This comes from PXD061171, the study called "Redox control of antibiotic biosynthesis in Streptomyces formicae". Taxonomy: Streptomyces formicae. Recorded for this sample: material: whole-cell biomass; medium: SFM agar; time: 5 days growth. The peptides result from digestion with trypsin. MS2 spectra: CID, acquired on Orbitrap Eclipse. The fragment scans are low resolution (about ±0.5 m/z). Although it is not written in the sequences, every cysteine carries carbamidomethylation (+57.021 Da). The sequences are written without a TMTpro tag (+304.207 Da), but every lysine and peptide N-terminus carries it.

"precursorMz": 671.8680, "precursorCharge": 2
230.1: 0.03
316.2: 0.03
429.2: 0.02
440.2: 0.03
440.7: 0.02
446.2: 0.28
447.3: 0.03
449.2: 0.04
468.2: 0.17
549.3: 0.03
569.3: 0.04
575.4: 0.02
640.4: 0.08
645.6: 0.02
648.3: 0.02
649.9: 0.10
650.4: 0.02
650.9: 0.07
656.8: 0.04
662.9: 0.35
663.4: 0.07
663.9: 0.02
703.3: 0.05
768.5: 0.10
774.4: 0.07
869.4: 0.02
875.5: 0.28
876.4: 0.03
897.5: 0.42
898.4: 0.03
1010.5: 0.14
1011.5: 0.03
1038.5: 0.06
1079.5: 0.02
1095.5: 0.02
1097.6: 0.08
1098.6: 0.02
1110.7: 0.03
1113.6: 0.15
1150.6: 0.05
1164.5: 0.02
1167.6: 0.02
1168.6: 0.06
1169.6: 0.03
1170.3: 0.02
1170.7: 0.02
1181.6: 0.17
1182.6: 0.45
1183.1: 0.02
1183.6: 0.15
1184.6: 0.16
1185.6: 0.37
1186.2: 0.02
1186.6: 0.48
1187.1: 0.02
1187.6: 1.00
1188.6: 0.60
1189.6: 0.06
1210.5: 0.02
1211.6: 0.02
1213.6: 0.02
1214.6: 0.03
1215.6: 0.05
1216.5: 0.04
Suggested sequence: YTAQEISAR
Probability: 65%
Alternative assignments: YTAQELSAR - 35%
Leucine and isoleucine cannot be told apart here.
Assigned peaks (best match): y4+ at 446.2 | y5+ +E at 575.4 | y6+ +Q at 703.3 | y7+ +A at 774.4 | y8+ +T at 875.5 | b1+ +Y at 468.2 | b2+ +T at 569.3 | b3+ +A at 640.4 | b4+ +Q at 768.5 | b5+ +E at 897.5 | b6+ +I at 1010.5 | b7+ +S at 1097.6 | b8+ +A at 1168.6 | y3-NH3+ at 316.2 | b8-H2O+ at 1150.6 | a5+ at 869.4 | p-H2O++ at 662.9 | y4+ isotope at 447.3 | y8+ isotope at 876.4 | b5+ isotope at 898.4 | b6+ isotope at 1011.5 | b7+ isotope at 1098.6 | b8+ isotope at 1169.6